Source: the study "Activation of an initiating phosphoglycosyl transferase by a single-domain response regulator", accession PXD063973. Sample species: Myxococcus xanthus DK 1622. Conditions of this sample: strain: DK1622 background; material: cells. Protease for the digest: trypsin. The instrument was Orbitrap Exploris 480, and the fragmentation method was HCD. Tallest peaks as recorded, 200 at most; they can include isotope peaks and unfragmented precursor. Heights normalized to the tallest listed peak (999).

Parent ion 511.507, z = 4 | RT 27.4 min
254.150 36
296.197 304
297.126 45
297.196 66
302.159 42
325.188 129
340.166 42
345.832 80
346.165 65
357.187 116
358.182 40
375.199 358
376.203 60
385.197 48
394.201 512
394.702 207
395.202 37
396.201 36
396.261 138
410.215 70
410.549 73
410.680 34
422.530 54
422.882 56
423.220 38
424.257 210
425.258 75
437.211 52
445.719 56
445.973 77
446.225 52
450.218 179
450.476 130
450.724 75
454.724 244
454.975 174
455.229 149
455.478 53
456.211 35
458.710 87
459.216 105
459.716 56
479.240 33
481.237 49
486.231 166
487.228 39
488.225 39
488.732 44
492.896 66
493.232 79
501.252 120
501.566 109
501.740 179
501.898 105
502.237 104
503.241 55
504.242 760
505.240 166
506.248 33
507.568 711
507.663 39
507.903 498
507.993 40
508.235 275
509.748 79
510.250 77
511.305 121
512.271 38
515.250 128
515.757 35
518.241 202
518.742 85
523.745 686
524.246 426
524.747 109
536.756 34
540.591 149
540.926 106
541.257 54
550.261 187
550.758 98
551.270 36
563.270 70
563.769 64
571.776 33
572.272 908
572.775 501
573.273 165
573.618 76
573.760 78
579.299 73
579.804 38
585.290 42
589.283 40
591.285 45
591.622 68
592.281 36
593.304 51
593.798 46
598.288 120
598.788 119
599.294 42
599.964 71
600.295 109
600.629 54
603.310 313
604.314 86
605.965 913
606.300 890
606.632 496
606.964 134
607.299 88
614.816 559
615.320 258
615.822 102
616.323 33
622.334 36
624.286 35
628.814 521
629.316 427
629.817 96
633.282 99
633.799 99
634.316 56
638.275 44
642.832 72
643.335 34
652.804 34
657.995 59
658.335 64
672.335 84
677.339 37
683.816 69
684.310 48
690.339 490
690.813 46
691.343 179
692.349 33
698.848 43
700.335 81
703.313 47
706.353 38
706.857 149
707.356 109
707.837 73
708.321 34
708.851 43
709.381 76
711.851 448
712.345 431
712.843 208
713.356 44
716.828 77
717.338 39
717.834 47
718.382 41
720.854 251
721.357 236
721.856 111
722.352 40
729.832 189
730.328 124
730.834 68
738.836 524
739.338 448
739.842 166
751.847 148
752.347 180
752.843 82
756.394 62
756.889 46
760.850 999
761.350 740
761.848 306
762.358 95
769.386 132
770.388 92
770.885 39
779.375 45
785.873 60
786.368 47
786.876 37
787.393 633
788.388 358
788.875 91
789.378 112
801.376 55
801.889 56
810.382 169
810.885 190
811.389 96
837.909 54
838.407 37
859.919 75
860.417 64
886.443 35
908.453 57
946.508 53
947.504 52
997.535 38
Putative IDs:
1. AGVPVVPGTTEPIPSVEEAR, carrying a calcium ion in place of two protons (+37.947 Da) at an undetermined site - 90%
Protein match: Propionyl-CoA carboxylase, alpha subunit (pccA, Q1DDA2) | Residues: 128-147 | Species: Myxococcus xanthus
Ion assignments: 254.150 = internal-GVP, 296.197 = internal-VPV, 302.159 = y(5)++, 325.188 = b(4), 357.187 = y(3)-H2O, 375.199 = y(3), 376.203 = y(3) iso1, 385.197 = y(7)-H2O++, 394.201 = y(7)++, 394.702 = y(7)++ iso1, 395.202 = y(7)++ iso2, 396.261 = a(5), 424.257 = b(5), 425.258 = b(5) iso1, 454.724 = y(17)++++, 454.975 = y(17)++++ iso1, 455.229 = y(17)++++ iso2, 455.478 = y(17)++++ iso3, 486.231 = y(4)-H2O, 504.242 = y(4), 573.760 = y(10)-H2O++, 603.310 = y(5), 604.314 = y(5) iso1, 624.286 = y(11)-H2O++, 633.282 = y(11)++, 672.335 = y(6)-H2O, 683.816 = y(12)++, 690.339 = y(6), 691.343 = y(6) iso1, 692.349 = y(6) iso2, 703.313 = y(13)-H2O++, 751.847 = y(14)-H2O++, 752.347 = y(14)-H2O++ iso1, 752.843 = y(14)-H2O++ iso2, 760.850 = y(14)++, 761.350 = y(14)++ iso1, 761.848 = y(14)++ iso2, 769.386 = y(7)-H2O, 770.388 = y(7)-H2O iso1, 787.393 = y(7), 801.376 = y(15)-H2O++, 810.382 = y(15)++, 810.885 = y(15)++ iso1, 811.389 = y(15)++ iso2, 859.919 = y(16)++, 860.417 = y(16)++ iso1, 908.453 = y(17)++, 997.535 = y(9)